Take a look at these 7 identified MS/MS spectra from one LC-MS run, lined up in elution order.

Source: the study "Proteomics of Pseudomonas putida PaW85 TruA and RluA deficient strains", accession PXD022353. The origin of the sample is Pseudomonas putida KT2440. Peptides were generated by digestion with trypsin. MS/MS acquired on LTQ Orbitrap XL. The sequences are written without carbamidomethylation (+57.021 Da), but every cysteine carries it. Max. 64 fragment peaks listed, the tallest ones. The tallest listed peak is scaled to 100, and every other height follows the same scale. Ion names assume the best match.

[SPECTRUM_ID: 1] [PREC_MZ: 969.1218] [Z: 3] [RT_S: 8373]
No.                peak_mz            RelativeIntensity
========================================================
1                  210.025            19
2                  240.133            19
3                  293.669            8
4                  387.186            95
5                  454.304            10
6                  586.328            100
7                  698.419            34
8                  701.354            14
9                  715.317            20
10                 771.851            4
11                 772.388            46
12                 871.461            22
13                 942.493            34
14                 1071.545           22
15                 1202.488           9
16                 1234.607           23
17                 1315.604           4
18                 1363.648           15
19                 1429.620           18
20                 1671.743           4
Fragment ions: {"y5": 586.328, "y5++": 293.669, "y6 +D": 701.354, "y7 +A": 772.388, "y8 +V": 871.461, "y9 +A": 942.493, "y10 +E": 1071.545, "y11 +Y": 1234.607, "y12 +E": 1363.648, "b11": 1202.488, "b12 +L": 1315.604, "b13 +N": 1429.620, "b13++": 715.317, "b14++ +I": 771.851, "b15 +E": 1671.743}
Best match: TALNNADHSYDLNIEYEAVADPKEGR [probable, 90%]
Molecular formula: C124H189N35O46 | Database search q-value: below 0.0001 | Protein match: DUF5064 domain-containing protein (PP_0998, Q88P55) | Residues: 34-59 | Protein's organism: Pseudomonas putida

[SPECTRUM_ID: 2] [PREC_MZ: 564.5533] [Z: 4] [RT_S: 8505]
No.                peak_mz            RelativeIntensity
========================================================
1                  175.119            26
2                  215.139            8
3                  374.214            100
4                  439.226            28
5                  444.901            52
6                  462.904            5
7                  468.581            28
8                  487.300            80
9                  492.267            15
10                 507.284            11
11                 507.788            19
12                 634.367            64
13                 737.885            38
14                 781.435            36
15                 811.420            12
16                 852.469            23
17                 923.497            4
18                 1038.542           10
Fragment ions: {"y1 +R": 175.119, "y3 +AQ": 374.214, "y4 +I": 487.300, "y5 +F": 634.367, "y6 +F": 781.435, "y7 +A": 852.469, "y9 +DA": 1038.542, "b12+++": 444.901, "b13+++ +A": 468.581, "b14++ +A": 737.885, "b15++ +F": 811.420}
Best match: KADQAKVELPHDAAFFIAQR [probable, 90%]
Molecular formula: C102H159N29O29 | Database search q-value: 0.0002 | Protein match: Chromosomal replication initiator protein DnaA (dnaA, P0A116) | Residues: 348-367 | Protein's organism: Pseudomonas putida

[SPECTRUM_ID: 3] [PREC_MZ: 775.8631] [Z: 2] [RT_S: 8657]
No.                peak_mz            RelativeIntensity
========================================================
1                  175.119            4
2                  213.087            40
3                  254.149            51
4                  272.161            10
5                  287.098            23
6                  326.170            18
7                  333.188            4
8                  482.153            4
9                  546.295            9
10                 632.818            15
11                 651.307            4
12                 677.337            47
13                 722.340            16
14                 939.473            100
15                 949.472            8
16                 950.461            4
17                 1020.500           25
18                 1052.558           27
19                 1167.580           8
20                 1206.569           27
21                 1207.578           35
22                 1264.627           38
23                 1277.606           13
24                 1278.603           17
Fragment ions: {"y1 +R": 175.119, "y3 +AS": 333.188, "y5 +NV": 546.295, "y6 +M": 677.337, "y8 +YV": 939.473, "y9 +I": 1052.558, "y10 +D": 1167.580, "y11 +P": 1264.627, "y11++": 632.818, "b3 +DGN": 287.098, "b5-NH3": 482.153, "internal-PD": 213.087, "internal-PDI": 326.170}
Best match: DGNPDIYVMNVASR [probable, 95%]
Molecular formula: C65H103N19O23S | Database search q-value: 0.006 | Protein match: Tol-Pal system protein TolB (tolB, P0A173) | Residues: 265-278 | Protein's organism: Pseudomonas putida

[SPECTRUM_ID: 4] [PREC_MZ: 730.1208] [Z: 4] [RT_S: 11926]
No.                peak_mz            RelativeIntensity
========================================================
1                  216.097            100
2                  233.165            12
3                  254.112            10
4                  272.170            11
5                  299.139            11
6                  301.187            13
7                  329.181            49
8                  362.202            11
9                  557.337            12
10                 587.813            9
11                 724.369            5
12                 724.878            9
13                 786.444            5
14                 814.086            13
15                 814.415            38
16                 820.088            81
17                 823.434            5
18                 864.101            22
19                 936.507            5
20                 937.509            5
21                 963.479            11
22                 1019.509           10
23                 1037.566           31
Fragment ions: {"y3 +SQK": 362.202, "y7": 823.434, "y8 +I": 936.507, "y9 +T": 1037.566, "y10++ +H": 587.813, "y21+++": 820.088, "b3 +SGA": 216.097, "b4 +L": 329.181, "a4": 301.187, "y8 isotope": 937.509}
Best match: SGALMPTSYHLNLATWHTINALYSQK [probable, 90%]
Molecular formula: C132H201N35O38S | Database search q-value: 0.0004 | Protein match: DnaK protein (PP_4849, Q88DH6) | Residues: 247-272 | Protein's organism: Pseudomonas putida

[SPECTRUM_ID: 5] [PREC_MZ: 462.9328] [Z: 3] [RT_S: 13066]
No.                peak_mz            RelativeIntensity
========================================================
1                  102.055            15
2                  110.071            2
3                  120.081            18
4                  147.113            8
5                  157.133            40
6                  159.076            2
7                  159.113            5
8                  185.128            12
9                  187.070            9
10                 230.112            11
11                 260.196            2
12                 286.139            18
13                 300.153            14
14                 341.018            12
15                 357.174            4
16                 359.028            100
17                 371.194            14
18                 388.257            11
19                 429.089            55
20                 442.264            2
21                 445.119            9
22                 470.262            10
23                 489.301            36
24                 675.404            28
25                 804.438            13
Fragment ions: {"y1 +K": 147.113, "y2 +L": 260.196, "y4 +GA": 388.257, "y5 +T": 489.301, "y7 +SV": 675.404, "y8 +E": 804.438, "b2 +AL": 185.128, "b3 +D": 300.153, "b4 +A": 371.194, "b5 +V": 470.262, "a2": 157.133, "a5": 442.264, "internal-TG": 159.076, "internal-DA": 187.070, "internal-TGA": 230.112, "internal-DAV": 286.139, "E immonium": 102.055}
Best match: ALDAVIESVTGALK [confident, 99%]
Molecular formula: C61H107N15O21 | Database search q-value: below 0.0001 | Protein match: DNA-binding protein HU-beta (hupB, Q88KI7) | Residues: 24-37 | Protein's organism: Pseudomonas putida

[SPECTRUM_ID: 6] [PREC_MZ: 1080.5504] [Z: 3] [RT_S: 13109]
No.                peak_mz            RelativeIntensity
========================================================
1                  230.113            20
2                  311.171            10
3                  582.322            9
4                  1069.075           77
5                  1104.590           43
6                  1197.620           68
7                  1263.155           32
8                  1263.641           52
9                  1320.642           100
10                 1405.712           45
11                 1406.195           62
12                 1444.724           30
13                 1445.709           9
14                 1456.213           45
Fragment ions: {"y12": 1444.724, "y19++": 1069.075, "y20++ +A": 1104.590, "y22++ +GE": 1197.620, "y23++ +M": 1263.155, "y24++ +D": 1320.642, "y26++ +GI": 1405.712, "y27++ +T": 1456.213, "b3 +GAT": 230.113, "b4-H2O": 311.171, "b7-H2O": 582.322}
Best match: GATVTGIDMGEAPLAVAQLHQLESGVQVEYR [probable, 90%]
Molecular formula: C140H227N39O47S | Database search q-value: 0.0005 | Protein match: Ubiquinone biosynthesis O-methyltransferase (ubiG, Q88M10) | Residues: 69-99 | Protein's organism: Pseudomonas putida

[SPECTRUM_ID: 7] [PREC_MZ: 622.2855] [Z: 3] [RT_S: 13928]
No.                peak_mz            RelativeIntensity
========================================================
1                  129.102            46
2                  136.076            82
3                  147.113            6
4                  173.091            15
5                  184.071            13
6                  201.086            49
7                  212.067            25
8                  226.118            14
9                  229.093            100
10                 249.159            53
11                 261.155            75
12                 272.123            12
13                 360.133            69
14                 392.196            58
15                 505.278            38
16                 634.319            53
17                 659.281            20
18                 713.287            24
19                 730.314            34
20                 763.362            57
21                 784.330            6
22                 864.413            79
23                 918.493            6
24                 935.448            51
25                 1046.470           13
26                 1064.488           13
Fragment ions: {"y1 +K": 147.113, "y2 +N": 261.155, "y3 +M": 392.196, "y4 +L": 505.278, "y5 +E": 634.319, "y6 +E": 763.362, "y7 +T": 864.413, "y8 +A": 935.448, "y9 +E": 1064.488, "b2 +NN": 229.093, "b3 +M": 360.133, "b6 +VEA": 659.281, "b7 +A": 730.314, "y1-H2O": 129.102, "y9-H2O": 1046.470, "b2-NH3": 212.067, "b7-NH3": 713.287, "b8-NH3": 784.330, "internal-AT": 173.091, "internal-EA": 201.086, "internal-EAA": 272.123}
Best match: NNMVEAAAEATEELMNK [confident, 99%]
Molecular formula: C75H125N21O30S2 | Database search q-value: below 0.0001 | Protein match: Elongation factor G 1 (fusA, Q88QN8) | Residues: 220-236 | Protein's organism: Pseudomonas putida